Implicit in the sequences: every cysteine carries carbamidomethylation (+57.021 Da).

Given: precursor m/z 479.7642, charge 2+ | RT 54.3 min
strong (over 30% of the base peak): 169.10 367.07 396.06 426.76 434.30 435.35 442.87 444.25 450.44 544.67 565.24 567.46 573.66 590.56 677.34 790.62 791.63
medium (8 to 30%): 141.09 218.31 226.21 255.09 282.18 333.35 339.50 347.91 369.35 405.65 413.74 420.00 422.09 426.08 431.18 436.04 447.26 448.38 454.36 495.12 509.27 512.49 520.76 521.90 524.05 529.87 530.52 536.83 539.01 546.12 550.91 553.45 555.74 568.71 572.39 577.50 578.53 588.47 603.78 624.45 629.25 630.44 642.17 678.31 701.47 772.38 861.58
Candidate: PALSEKDKA
Confidence: 0.99
Modifications: none; Monoisotopic mass: 957.5131 Da; Precursor mass error: +0.8 ppm; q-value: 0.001; Order not fixed by the main ion series: E5-K6
Annotation: b(8)(2+) 435.35, y(7) 790.62, y(6) 677.34, b(2) 169.10, y(7)(2+) 396.06, y(5) 590.56, b(3) 282.18, y(2) 218.31, y(3) 333.35, y(8) 861.58, y(6)(2+) 339.50, a(2) 141.09, y(5)-H2O 572.39, b(4) 369.35, y(6) M+1 678.31

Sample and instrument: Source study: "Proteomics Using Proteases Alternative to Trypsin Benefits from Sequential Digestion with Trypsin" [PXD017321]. Organism: Schizosaccharomyces pombe OY26. Sample conditions: strain: oy26; material: whole cell lysate; extract: in-gel digest with AspN. Cleavage enzyme: Asp-N. Instrument: LTQ Orbitrap Elite (fragmentation by CID). Expect fragment mass errors of up to 0.5 m/z.